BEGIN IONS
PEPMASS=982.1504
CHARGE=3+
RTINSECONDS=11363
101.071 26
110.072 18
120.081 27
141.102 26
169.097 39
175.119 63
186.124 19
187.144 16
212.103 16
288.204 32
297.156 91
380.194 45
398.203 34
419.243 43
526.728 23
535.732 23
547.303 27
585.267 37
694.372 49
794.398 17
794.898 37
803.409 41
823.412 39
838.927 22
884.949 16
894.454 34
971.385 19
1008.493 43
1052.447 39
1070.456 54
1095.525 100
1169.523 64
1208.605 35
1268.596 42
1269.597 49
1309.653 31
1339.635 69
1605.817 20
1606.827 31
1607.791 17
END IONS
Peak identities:
Q immonium	101.071
H immonium	110.072
F immonium	120.081
int(AP-CO)	141.102
int(AP)	169.097
y1	175.119
y2	288.204
int(PAQ)	297.156
int(PAQT)	398.203
y3	419.243
b11-H2O 2+	526.728
b11 2+	535.732
y4	547.303
b12 2+	585.267
y5	694.372
y14-H2O 2+	794.398
y14-NH3 2+	794.898
y14 2+	803.409
y6	823.412
y15 2+	838.927
y7	894.454
b10	971.385
y8	1008.493
b11-H2O	1052.447
b11	1070.456
y9	1095.525
b12	1169.523
y10	1208.605
b13	1268.596
b13 isotope	1269.597
y11	1309.653
b14	1339.635
y14	1605.817
y14 isotope	1606.827
Best match: DAMGVHTGDSVVVAPAQTLSNAEFQMLR
Confidence: 99%
Mods: none; Chemical formula: C125H202N36O42S2; Monoisotopic mass: 2943.4219 Da; Explained intensity: 91%; Protein: Carbamoyl-phosphate synthase [ammonia], mitochondrial (CPS1, P31327); Protein's organism: Homo sapiens; Precursor neutral mass: 2943.429 Da; Order not fixed by the main ion series: D1-S10, P15-Q17

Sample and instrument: Sample origin: Homo sapiens. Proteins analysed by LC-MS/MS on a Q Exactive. The technique used to fragment the peptides was HCD.